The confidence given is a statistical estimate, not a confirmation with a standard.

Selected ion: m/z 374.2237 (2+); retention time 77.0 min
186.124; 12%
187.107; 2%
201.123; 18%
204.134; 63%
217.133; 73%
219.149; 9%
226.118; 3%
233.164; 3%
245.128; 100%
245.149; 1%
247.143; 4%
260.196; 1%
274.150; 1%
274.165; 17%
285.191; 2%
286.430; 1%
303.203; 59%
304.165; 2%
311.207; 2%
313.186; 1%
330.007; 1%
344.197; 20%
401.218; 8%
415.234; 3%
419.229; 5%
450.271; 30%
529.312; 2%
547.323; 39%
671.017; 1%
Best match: TVPFVGK [very strong]
Molecular formula: C36H58N8O9; Calculated mass: 746.4327 Da; Precursor mass error: +0.2 ppm; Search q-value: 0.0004; Protein match: Carbamoyl-phosphate synthase, large subunit (carB2, Q8KC34); Position in protein: 383-389; Species: Chlorobaculum tepidum; Order not shown by the fragments: T1-V2, G6-K7
Fragment annotation: 204.134 = y2, 303.203 = y3, 450.271 = y4, 547.323 = y5, 274.165 = y5 2+, 201.123 = b2, 186.124 = y2-H2O, 187.107 = y2-NH3, 285.191 = y3-H2O, 217.133 = int. PF-CO, 219.149 = int. FV-CO, 245.128 = int. PF, 247.143 = int. FV, 304.165 = int. FVG, 344.197 = int. VPF, 401.218 = int. PFVG

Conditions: Organism of origin: Chlorobaculum tepidum TLS. Sample details: material: whole cell lysate; time: 40 hours post incubation. Digested with trypsin. For these spectra the fragmentation method was HCD.